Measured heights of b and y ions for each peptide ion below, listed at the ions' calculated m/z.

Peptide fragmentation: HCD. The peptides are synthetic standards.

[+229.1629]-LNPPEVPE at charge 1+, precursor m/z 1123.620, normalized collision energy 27
245.113 1 y2
343.254 6 b1
457.297 37 b2
554.350 9 b3
570.277 1 y5
667.330 61 y6
780.445 32 b5
781.373 8 y7
879.514 100 b6
976.567 2 b7

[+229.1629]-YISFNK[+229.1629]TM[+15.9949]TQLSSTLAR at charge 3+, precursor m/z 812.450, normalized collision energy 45
175.119 77 y1
246.156 9 y2
359.240 11 y3
393.234 100 b1
460.288 11 y4
506.318 44 b2
547.320 13 y5
593.350 41 b3
606.363 15 b6(2+)
634.352 16 y6
656.887 12 b7(2+)
730.405 4 b8(2+)
740.418 19 b4
747.436 12 y7
854.461 24 b5
875.495 38 y8
901.500 2 b11(2+)
976.542 15 y9
988.532 2 b13(2+)

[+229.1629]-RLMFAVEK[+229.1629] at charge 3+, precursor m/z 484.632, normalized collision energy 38
193.639 11 b1(2+)
250.181 2 b2(2+)
302.697 3 y3(2+)
315.702 12 b3(2+)
376.276 60 y1
386.271 5 b1
389.236 19 b4(2+)
424.754 30 b5(2+)
474.289 16 b6(2+)
499.355 3 b2
505.318 100 y2
538.810 13 b7(2+)
604.387 41 y3
630.396 7 b3
675.424 22 y4
777.464 12 b4
822.492 9 y5
848.501 17 b5
947.570 5 b6
1076.612 6 b7

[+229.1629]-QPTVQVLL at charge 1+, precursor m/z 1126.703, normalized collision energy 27
358.229 93 b1
455.282 4 b2
472.313 2 y4
556.329 21 b3
655.398 66 b4
672.429 1 y6
769.482 44 y7
783.456 75 b5
882.525 100 b6
995.609 77 b7

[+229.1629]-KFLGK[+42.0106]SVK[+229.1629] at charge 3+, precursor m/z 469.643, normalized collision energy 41
366.744 1 y4(2+)
376.276 100 y1
475.344 41 y2
505.334 57 b2
562.376 74 y3
618.418 13 b3
675.439 7 b4
732.482 4 y4
789.503 8 y5

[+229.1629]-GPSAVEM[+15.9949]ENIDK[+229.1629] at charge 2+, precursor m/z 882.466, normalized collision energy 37
287.192 25 b1
376.276 100 y1
384.244 2 b2
471.276 14 b3
491.303 24 y2
542.314 38 b4
604.387 10 y3
641.382 32 b5
718.430 17 y4
770.425 34 b6
847.472 12 y5
917.460 2 b7
994.508 2 y6
1046.503 2 b8
1123.550 3 y7
1160.546 3 b9
1222.619 1 y8
1273.630 2 b10
1388.656 5 b11
1477.741 1 y11

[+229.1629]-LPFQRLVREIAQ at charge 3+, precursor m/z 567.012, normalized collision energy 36
147.076 78 y1
218.114 48 y2
343.254 100 b1
436.271 42 b5(2+)
440.307 8 b2
492.813 16 b6(2+)
542.347 20 b7(2+)
556.830 6 y9(2+)
587.375 38 b3
616.341 10 y5
620.398 6 b8(2+)
678.891 100 y11(2+)
684.919 10 b9(2+)
715.410 26 y6
741.461 6 b10(2+)
776.980 12 b11(2+)
828.494 36 y7

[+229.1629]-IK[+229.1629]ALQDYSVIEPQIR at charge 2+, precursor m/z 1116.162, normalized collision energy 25
175.119 19 y1
343.254 9 b1
513.314 100 y4
642.357 19 y5
700.512 15 b2
755.441 8 y6
771.549 5 b3
860.008 11 b11(2+)
884.633 12 b4
941.541 11 y8
945.038 16 y14(2+)
1104.605 95 y9
1127.719 88 b6
1219.632 12 y10
1290.782 8 b7
1377.814 9 b8
1476.883 9 b9
1531.812 10 y13
1589.967 13 b10
1719.009 47 b11

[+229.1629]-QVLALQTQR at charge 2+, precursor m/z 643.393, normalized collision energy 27
175.119 61 y1
303.178 10 y2
358.229 100 b1
404.225 8 y3
457.297 63 b2
532.284 12 y4
570.381 42 b3
641.418 44 b4
645.368 19 y5
716.405 30 y6
754.502 30 b5
829.489 45 y7
882.561 27 b6
928.557 42 y8
983.609 12 b7
1111.667 14 b8

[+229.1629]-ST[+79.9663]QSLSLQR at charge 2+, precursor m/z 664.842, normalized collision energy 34
175.119 82 y1
303.178 10 y2
317.202 32 b1
416.262 11 y3
498.216 28 b2
503.294 28 y4
626.275 6 b3
703.410 33 y6
713.307 9 b4
826.391 5 b5
831.468 100 y7
913.423 5 b6
1026.507 4 b7
1154.566 9 b8

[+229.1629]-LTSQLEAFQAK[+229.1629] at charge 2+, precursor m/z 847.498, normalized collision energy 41
343.254 93 b1
376.276 68 y1
444.302 54 b2
447.313 63 y2
531.334 43 b3
575.371 35 y3
659.393 100 b4
722.440 32 y4
772.477 49 b5
793.477 30 y5
901.519 74 b6
922.520 16 y6
972.556 41 b7
1035.604 10 y7
1119.625 13 b8
1163.662 2 y8
1247.683 6 b9
1250.694 4 y9
1318.720 2 b10
1351.742 3 y10

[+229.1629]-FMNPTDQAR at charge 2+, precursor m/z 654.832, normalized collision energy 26
175.119 27 y1
246.156 3 y2
374.215 100 y3
377.239 28 b1
489.242 3 y4
508.279 20 b2
622.322 46 b3
687.342 24 y6
719.375 2 b4
801.385 16 y7
820.422 11 b5
932.425 25 y8
935.449 80 b6
1063.508 10 b7
1134.545 13 b8

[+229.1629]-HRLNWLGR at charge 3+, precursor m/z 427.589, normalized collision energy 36
175.119 100 y1
184.118 4 b1(2+)
232.140 13 y2
262.169 6 b2(2+)
266.156 2 y4(2+)
345.224 16 y3
367.229 10 b1
375.732 8 b4(2+)
457.770 4 y7(2+)
468.772 13 b5(2+)
525.314 6 b6(2+)
531.304 15 y4
645.347 13 y5
758.431 14 y6

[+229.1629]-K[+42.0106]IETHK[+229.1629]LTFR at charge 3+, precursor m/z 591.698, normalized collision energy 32
175.119 90 y1
400.276 39 b1
423.235 10 y3
440.758 13 b5(2+)
447.292 14 y5(2+)
513.360 19 b2
515.822 21 y6(2+)
536.319 19 y4
566.345 100 y7(2+)
619.387 47 b6(2+)
630.867 16 y8(2+)
642.402 54 b3
675.929 22 b7(2+)
687.409 61 y9(2+)
726.453 26 b8(2+)
743.450 24 b4
799.987 71 b9(2+)
893.577 8 y5